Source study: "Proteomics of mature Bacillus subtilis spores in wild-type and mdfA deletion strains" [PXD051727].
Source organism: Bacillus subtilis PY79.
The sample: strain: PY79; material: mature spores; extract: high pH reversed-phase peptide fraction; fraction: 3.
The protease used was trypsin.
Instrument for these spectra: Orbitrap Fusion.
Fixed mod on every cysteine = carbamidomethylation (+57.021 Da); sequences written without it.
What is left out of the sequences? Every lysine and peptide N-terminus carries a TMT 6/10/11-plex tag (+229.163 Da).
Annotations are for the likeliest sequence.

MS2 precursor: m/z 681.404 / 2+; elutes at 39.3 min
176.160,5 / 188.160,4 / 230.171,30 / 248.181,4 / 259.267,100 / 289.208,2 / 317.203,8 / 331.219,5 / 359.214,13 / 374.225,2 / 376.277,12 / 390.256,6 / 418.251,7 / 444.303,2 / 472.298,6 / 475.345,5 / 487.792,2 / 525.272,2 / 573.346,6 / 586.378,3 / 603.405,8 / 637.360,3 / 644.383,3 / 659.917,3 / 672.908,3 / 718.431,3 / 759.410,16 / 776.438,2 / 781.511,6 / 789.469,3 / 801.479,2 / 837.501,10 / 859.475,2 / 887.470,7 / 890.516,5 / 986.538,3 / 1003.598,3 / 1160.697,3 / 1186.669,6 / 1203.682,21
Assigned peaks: y(1) = 376.28, y(2) = 475.35, y(3) = 603.41, y(4) = 718.43, y(5) = 789.47, y(6) = 890.52, y(7) = 1003.60, b(1) = 359.21, b(2) = 472.30, b(3) = 573.35, b(4) = 644.38, b(5) = 759.41, b(6) = 887.47, b(7) = 986.54, y(3)-NH3 = 586.38, a(1) = 331.22, a(2) = 444.30, a(6) = 859.48, tag ion = 230.17
Hits:
1. ELTADQVK | 99%
Calculated mass: 1360.7968 Da; Backbone bonds with an ion: 7 of 7; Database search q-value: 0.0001; Protein: Uncharacterized lipoprotein YutC (yutC, O32128); Species: Bacillus subtilis; Measured neutral mass: 1360.793 Da